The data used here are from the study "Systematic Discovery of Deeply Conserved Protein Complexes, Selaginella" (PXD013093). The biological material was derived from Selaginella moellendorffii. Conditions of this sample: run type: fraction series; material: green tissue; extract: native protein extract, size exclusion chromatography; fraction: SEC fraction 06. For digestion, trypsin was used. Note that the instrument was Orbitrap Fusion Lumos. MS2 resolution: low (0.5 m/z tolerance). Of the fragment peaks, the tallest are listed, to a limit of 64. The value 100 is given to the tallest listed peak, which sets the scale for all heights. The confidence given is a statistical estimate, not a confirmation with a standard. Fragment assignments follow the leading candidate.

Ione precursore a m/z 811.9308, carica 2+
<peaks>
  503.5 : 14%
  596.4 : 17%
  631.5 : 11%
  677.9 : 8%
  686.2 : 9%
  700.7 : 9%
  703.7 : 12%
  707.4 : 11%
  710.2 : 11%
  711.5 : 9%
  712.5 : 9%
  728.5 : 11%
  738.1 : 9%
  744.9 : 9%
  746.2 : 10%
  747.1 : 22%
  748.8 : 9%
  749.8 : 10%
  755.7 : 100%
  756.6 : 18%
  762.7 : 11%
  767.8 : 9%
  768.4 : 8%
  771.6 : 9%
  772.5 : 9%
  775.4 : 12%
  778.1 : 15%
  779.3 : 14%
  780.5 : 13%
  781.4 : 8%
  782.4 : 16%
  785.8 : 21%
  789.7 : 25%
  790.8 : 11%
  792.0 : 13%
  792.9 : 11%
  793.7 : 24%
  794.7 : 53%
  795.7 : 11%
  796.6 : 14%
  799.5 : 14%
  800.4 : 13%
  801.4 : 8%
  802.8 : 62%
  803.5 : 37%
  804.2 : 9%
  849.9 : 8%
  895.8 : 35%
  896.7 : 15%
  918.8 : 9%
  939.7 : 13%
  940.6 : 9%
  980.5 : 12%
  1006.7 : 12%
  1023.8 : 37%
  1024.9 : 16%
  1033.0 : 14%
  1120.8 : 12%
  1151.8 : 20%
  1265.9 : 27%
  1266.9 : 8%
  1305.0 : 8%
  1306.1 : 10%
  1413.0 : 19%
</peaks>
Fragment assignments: y(5) (503.5), y(6) +Q (631.5), y(7) +Y (794.7), y(8) +T (895.8), y(9) +Q (1023.8), y(10) +Q (1151.8), y(11) +N (1265.9), y(12) +F (1413.0), y(13) 2+ +P (755.7), b(6) (728.5), b(9) +TYQ (1120.8), y(9)-NH3 (1006.7), parent-H2O 2+ (802.8), y(7) isotope (795.7), y(8) isotope (896.7), y(9) isotope (1024.9), y(11) isotope (1266.9)
Peptide call: LPFNQQTYQALTAK (almost certain, 99%)
Error: +0.4 ppm; Explained intensity: 44%; Bonds covered: 9 of 13; Protein match: phosphoenolpyruvate carboxylase (SELMODRAFT_443218, D8RZK7); Organism: Selaginella moellendorffii; Stretches of unproven order: A10-K14